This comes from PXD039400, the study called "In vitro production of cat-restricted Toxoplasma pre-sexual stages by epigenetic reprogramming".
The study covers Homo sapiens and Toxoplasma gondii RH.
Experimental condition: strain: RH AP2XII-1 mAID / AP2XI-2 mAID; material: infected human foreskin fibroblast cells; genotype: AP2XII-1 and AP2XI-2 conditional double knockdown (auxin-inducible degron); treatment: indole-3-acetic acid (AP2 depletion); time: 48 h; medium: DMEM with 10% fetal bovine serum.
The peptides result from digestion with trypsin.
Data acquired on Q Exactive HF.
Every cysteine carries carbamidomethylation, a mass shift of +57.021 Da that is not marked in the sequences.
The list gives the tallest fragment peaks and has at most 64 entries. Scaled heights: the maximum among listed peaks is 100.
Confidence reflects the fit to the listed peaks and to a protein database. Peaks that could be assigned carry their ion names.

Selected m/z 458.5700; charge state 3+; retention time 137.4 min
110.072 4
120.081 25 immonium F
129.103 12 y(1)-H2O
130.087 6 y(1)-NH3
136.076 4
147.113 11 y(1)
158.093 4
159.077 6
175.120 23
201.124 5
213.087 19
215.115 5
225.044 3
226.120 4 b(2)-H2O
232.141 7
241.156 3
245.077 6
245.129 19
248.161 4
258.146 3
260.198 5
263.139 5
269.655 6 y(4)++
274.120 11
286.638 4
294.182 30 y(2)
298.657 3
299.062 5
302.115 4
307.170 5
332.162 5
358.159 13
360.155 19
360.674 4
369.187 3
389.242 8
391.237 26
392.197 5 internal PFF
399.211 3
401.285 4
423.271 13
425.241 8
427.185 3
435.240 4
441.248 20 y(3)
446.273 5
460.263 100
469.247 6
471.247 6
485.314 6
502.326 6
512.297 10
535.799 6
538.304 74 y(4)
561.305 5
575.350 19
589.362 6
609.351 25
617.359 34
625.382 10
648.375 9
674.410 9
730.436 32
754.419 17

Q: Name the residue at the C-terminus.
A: Lysine (K)

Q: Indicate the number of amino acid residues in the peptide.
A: Number of residues: 11.

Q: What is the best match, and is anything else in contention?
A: KDKDMFAPFFK 99%

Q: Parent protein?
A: Ubiquinol-cytochrome C family reductase UQCRX/QCR9-like protein (BN1205_047565, A0A125YZ24, Toxoplasma gondii), residues 56 to 66.

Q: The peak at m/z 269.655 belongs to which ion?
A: m/z 269.655 is labelled y(4)++, which refers to the last 4 residues (PFFK), charge 2+.

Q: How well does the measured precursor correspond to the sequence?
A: Theoretical m/z 458.5689; mass error +2.3 ppm.

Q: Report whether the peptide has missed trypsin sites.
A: Uncut after K1 and K3; total 2.